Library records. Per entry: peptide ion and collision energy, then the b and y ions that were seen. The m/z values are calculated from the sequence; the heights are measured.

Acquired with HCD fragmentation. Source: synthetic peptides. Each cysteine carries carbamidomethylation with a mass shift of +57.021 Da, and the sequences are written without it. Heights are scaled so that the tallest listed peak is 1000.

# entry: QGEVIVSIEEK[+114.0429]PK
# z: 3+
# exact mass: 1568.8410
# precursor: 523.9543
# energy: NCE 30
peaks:
147.113   30 y1+;
244.166   290 y2+;
315.130   120 b3+;
372.698   20 y5++;
414.198   270 b4+;
429.240   100 y6++;
472.756   30 y7++;
486.303   210 y3+;
522.290   40 y8++;
527.282   310 b5+;
615.346   420 y4+;
626.351   120 b6+;
713.383   110 b7+;
744.389   1000 y5+;
857.473   240 y6+;
944.505   460 y7+;
1043.573   60 y8+
$$$$

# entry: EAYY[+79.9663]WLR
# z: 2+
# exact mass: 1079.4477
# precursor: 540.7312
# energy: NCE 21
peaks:
175.119   130 y1+;
201.087   50 b2+;
288.203   100 y2+;
440.691   1000 y5++;
474.282   220 y3+;
476.210   40 y6++;
717.312   230 y4+;
880.375   120 y5+
$$$$

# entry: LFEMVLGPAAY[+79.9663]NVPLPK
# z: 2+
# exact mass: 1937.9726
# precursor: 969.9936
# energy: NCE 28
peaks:
244.166   180 y2+;
261.160   140 b2+;
390.202   290 b3+;
454.302   290 y4+;
521.243   190 b4+;
553.371   30 y5+;
575.289   110 y10++;
603.800   30 y11++;
620.311   200 b5+;
660.342   60 y12++;
667.414   20 y6+;
733.395   50 b6+;
790.417   60 b7+;
910.443   70 y7+;
981.481   70 y8+;
1052.518   50 y9+;
1149.570   640 y10+;
1206.592   1000 y11+;
1319.676   480 y12+;
1418.744   100 y13+;
1485.685   40 b13+;
1549.785   40 y14+
$$$$

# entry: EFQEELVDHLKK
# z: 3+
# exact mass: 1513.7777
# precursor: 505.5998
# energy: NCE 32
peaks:
147.113   804 y1+;
263.179   239 y4++;
275.208   522 y2+;
277.118   109 b2+;
320.692   217 y5++;
370.227   543 y6++;
388.292   304 y3+;
405.177   65 b3+;
426.769   804 y7++;
491.290   500 y8++;
525.351   739 y4+;
555.811   696 y9++;
564.254   22 b9++;
619.841   239 y10++;
640.378   1000 y5+;
693.375   65 y11++;
739.446   696 y6+;
852.530   326 y7+;
981.573   152 y8+;
1110.615   65 y9+
$$$$

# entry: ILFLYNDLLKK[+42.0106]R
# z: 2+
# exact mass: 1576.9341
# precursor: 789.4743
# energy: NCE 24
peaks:
175.119   80 y1+;
227.175   260 b2+;
345.224   110 y2+;
374.244   350 b3+;
473.319   140 y3+;
487.328   80 b4+;
546.314   90 y8++;
586.404   70 y4+;
602.856   270 y9++;
650.391   30 b5+;
676.390   1000 y10++;
699.488   130 y5+;
732.932   250 y11++;
814.515   130 y6+;
879.461   70 b7+;
928.557   290 y7+;
1091.621   490 y8+;
1204.705   200 y9+;
1351.773   150 y10+;
1403.830   50 b11+
$$$$

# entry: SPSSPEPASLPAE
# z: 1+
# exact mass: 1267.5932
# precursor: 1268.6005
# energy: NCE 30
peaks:
185.092   80 b2+;
272.124   130 b3+;
316.150   800 y3+;
359.156   150 b4+;
429.234   170 y4+;
585.251   550 b6+;
684.356   780 y7+;
753.341   340 b8+;
840.373   300 b9+;
910.452   310 y9+;
953.457   1000 b10+
$$$$

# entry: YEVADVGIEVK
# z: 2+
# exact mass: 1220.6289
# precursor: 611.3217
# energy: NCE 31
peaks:
147.113   50 y1+;
246.181   80 y2+;
293.113   1000 b2+;
375.224   120 y3+;
392.182   120 b3+;
463.219   10 b4+;
488.308   30 y4+;
545.329   240 y5+;
578.246   20 b5+;
644.398   260 y6+;
759.425   260 y7+;
830.462   590 y8+;
929.530   750 y9+;
1058.573   140 y10+
$$$$